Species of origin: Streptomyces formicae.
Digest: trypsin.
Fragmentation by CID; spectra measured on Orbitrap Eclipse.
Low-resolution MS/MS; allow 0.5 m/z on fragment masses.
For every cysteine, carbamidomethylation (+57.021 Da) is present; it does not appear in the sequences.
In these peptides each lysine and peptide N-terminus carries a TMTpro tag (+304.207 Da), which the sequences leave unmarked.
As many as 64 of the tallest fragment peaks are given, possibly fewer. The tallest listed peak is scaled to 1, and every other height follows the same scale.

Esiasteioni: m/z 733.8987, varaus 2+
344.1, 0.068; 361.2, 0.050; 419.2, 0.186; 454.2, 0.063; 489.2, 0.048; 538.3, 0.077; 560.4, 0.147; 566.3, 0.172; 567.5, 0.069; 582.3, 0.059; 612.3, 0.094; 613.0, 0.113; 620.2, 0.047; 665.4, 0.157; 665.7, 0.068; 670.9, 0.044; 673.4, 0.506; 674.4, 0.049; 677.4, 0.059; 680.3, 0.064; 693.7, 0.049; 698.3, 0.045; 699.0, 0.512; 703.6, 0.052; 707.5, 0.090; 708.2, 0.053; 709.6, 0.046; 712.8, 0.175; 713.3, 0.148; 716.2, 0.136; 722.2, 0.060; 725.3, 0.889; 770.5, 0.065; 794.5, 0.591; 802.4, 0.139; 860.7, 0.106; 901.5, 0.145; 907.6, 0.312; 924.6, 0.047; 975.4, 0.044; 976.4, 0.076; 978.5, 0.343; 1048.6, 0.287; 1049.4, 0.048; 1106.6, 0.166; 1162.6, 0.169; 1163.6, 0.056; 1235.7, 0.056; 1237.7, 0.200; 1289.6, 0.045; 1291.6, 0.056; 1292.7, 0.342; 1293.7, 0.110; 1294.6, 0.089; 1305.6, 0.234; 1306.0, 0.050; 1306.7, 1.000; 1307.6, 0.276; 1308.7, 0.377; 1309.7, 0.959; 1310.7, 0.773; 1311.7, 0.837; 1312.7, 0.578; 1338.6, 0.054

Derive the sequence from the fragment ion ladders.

The precursor at m/z 733.8987, charge 2+, has a neutral mass of 1465.783 Da.

With water plus a proton (19.018) as the starting point, the y ladder from the C-terminus reads:
y? 361.2: +342.2 = a gap, perhaps R + W
y? 489.2: +128.0 = Q
y? 560.4: +71.2 = A
y? 673.4: +113.0 = L/I
y? 802.4: +129.0 = E
y? 901.5: +99.1 = V
y? 1048.6: +147.1 = F
Intact peptide (MH+) less the final y ion: 418.2 = N with the terminal +304.21

b ions, from the N-terminus, starting at a proton (1.007):
b1 419.2: +418.2 = N with the terminal +304.21
b2 566.3: +147.1 = F
b3 665.4: +99.1 = V
b4 794.5: +129.1 = E
b5 907.6: +113.1 = L/I
b6 978.5: +70.9 = A
b7 1106.6: +128.1 = Q
b? 1292.7: +186.1 = a gap, perhaps W, or A + D, or E + G, or S + V
Whole peptide (MH+, less water) minus the last b ion: 156.1 = R

Result: NFVELAQ[186.1]R, incomplete where a mass is shown. Read L as L or I.

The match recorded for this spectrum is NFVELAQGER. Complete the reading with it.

Gap 186.1 -> GE (186.064)
Whole peptide: calculated 1465.785 Da, measured 1465.783.

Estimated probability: 99%
Fragment matches:
prec-18^2+ 725.3
b(4) 794.5
y(6) 673.4
b(6) 978.5
b(9) 1292.7
b(5) 907.6
y(9) 1048.6
b(1) 419.2
b(2) 566.3
b(7) 1106.6
b(3) 665.4
y(5) 560.4
y(8) 901.5
y(7) 802.4
b(9) isotope 1293.7
a(2) 538.3
b(2) isotope 567.5
y(3)-17 344.1
y(3) 361.2
y(6) isotope 674.4
y(9) isotope 1049.4
y(4) 489.2